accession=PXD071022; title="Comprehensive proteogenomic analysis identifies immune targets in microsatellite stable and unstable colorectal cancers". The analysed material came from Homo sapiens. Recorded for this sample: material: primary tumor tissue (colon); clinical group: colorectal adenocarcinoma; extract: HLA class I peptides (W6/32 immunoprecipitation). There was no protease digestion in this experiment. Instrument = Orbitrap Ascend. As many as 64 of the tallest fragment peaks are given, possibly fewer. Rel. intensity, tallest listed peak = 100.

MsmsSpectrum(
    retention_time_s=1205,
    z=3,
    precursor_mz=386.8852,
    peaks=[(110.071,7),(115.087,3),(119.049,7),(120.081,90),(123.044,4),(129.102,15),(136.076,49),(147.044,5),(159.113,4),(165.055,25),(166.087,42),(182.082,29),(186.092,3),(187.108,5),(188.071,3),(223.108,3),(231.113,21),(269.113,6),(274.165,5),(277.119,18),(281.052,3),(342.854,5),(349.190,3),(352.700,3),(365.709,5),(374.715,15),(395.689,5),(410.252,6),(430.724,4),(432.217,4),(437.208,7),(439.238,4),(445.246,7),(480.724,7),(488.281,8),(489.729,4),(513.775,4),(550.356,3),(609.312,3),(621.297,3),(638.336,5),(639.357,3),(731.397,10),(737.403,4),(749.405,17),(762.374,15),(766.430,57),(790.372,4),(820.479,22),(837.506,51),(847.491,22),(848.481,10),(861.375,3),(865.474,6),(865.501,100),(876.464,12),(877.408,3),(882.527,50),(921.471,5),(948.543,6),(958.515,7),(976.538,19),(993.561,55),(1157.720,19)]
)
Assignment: KKRHTDVQF (confidence 0.99)
Mods: none; Formula: C51H83N17O14; Theoretical neutral mass: 1157.6305 Da; Matched intensity: 56%; Bond coverage: 5 of 8; Protein's organism: Homo sapiens
Fragment matches: imm(H) at 110.071, imm(F) at 120.081, b2²⁺ at 129.102, y1 at 166.087, y2-NH3 at 277.119, b6-H2O²⁺ at 374.715, b8-H2O²⁺ at 488.281, b4 at 550.356, b6-NH3 at 749.405, b6 at 766.430, a7 at 837.506, b7-H2O at 847.491, b7-NH3 at 848.481, b7 at 865.501, b8-NH3 at 976.538, b8 at 993.561